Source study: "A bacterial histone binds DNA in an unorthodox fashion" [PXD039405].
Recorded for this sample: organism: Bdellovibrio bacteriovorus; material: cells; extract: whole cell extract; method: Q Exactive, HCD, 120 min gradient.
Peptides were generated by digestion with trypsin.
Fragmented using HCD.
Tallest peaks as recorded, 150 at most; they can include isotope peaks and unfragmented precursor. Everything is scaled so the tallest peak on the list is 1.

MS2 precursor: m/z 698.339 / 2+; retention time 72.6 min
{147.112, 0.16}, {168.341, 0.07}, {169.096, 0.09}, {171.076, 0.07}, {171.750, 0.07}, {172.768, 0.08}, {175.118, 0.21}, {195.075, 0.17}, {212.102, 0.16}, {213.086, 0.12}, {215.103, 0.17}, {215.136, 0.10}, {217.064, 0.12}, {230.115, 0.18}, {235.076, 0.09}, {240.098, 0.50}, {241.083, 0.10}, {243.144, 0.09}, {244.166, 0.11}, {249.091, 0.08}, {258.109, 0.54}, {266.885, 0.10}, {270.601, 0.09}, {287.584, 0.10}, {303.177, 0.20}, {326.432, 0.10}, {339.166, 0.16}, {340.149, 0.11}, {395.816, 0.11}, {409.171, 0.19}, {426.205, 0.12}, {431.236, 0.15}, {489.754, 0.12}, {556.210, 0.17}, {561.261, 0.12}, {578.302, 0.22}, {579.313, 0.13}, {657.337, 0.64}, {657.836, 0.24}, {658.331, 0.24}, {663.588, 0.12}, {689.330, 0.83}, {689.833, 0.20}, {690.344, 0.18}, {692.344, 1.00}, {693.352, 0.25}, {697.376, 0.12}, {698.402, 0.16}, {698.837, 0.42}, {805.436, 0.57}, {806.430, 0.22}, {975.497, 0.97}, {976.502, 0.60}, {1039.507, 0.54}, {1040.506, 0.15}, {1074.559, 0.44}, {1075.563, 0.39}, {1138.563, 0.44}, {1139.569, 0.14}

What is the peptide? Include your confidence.
QEVSM[Oxidation]LNFQQR, 99%

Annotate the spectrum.
175.118 [y1+] | 217.064 [SM[Oxidation]-H2O internal] | 230.115 [a2+] | 235.076 [SM[Oxidation] internal] | 240.098 [b2-H2O+] | 241.083 [b2-NH3+] | 258.109 [b2+] | 303.177 [y2+] | 339.166 [b3-H2O+] | 340.149 [b3-NH3+] | 431.236 [y3+] | 578.302 [y4+] | 689.330 [precursor-H2O++] | 689.833 [precursor-H2O++ 13C] | 692.344 [y5+] | 693.352 [y5+ 13C] | 805.436 [y6+] | 975.497 [y8-CH4SO+] | 976.502 [y8-CH4SO+ 13C] | 1039.507 [y8+] | 1040.506 [y8+ 13C] | 1074.559 [y9-CH4SO+] | 1075.563 [y9-CH4SO+ 13C] | 1138.563 [y9+] | 1139.569 [y9+ 13C]

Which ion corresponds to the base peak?
m/z 692.344 is y5+: the last 5 residues (NFQQR), charge 1+.

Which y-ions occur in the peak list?
y1, y2, y3, y4, y5, y6, y8 and y9.

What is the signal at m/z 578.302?
The peak at m/z 578.302 belongs to y4+, i.e. the last 4 residues (FQQR), charge 1+.